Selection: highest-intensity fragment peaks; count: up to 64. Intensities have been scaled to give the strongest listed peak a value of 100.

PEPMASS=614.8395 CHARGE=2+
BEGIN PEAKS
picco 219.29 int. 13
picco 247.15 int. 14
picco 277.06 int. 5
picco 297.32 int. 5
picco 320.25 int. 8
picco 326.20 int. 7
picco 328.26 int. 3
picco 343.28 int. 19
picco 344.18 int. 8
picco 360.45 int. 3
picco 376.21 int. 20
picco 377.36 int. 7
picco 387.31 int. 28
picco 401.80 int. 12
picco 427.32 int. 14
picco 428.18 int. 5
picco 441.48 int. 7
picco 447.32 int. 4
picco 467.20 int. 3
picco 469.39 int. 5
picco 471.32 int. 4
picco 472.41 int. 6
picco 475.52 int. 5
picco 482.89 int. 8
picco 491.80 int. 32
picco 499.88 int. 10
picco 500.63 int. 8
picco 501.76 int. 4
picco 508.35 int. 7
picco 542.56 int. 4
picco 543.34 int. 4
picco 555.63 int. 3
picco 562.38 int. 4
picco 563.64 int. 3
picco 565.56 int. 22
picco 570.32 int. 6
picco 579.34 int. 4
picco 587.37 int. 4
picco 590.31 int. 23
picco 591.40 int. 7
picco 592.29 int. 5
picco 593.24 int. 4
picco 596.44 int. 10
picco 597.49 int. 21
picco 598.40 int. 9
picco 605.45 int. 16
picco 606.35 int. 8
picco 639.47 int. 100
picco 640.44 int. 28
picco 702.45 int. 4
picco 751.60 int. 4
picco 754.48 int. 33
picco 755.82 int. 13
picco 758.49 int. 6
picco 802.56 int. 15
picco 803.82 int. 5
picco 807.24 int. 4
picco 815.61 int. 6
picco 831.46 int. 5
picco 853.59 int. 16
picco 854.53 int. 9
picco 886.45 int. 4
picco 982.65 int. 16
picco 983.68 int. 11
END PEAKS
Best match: VFEVDPAKPAR
Confidence in the match: 99%
Molecular formula: C56H89N15O16 | Calculated monoisotopic mass: 1227.6612 Da | Precursor mass error: +2.7 ppm | Cleavages seen: 7 of 10 | From protein: prolyl oligopeptidase (pep, Q1DAS8) | Residues: 297-307 | Neutral mass: 1227.664 Da | Residues whose order the peaks leave open: P6-A7, P9-R11
Fragment annotation:
* 343.28 = y3
* 471.32 = y4
* 639.47 = y6
* 320.25 = y6(2+)
* 754.48 = y7
* 853.59 = y8
* 427.32 = y8(2+)
* 982.65 = y9
* 491.80 = y9(2+)
* 565.56 = y10(2+)
* 247.15 = b2
* 376.21 = b3
* 590.31 = b5
* 758.49 = b7
* 886.45 = b8
* 326.20 = y3-17
* 219.29 = a2
* 447.32 = a4
* 562.38 = a5
* 591.40 = b5 isotope
* 640.44 = y6 isotope
* 854.53 = y8 isotope

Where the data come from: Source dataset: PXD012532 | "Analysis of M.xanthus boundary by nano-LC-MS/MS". Sample from Myxococcus xanthus DK 1622. Experimental condition: strain: DK1622; material: colony cells from interaction zone; medium: CTT agar (1.5%); pairing: wild type with wild type (non-boundary); genotype: wild type. Proteolysis: trypsin. Spectra from LTQ Orbitrap Velos, fragmentation method CID. Fragment masses are of low resolution, good to about 0.5 m/z.